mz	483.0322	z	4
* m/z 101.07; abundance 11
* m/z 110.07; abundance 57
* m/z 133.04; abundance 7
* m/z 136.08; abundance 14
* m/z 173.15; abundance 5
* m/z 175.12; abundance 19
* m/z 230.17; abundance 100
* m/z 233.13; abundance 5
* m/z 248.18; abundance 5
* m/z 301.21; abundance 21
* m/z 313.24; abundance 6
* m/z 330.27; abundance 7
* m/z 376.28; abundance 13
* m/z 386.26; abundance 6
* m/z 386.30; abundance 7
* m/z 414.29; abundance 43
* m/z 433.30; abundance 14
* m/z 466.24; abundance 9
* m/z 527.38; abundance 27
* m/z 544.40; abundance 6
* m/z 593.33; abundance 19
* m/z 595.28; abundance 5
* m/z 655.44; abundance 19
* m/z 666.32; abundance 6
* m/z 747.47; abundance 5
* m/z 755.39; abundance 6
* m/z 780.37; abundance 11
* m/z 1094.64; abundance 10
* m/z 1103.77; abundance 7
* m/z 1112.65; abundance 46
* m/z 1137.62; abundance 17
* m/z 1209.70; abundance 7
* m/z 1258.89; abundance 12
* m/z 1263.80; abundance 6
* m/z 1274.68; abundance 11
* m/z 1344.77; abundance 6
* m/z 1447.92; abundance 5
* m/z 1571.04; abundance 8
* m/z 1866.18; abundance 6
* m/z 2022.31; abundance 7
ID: [+229.1629]-ALLQHK[+229.1629]NAEYQR (99%)
PTMs: a TMT 6/10/11-plex tag on the N-terminus and a TMT 6/10/11-plex tag on K6
Calculated monoisotopic mass: 1928.0998 Da
Bonds covered: 10 of 11
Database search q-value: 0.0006
Source protein: Rho-associated protein kinase 2 (ROCK2, O75116)
Protein's organism: Homo sapiens
Annotated peaks: 175.12 -> y1, 466.24 -> y3, 595.28 -> y4, 666.32 -> y5, 780.37 -> y6, 1137.62 -> y7, 1274.68 -> y8, 301.21 -> b1, 414.29 -> b2, 527.38 -> b3, 655.44 -> b4, 1263.80 -> b7, 386.30 -> a2, 101.07 -> imm(Q), 110.07 -> imm(H), 136.08 -> imm(Y), 230.17 -> tag ion

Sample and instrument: This one is from Homo sapiens. Enzyme: trypsin. Instrument for these spectra: Q Exactive HF-X. Where isotope peaks gave a fragment's charge, it was converted to its singly charged m/z.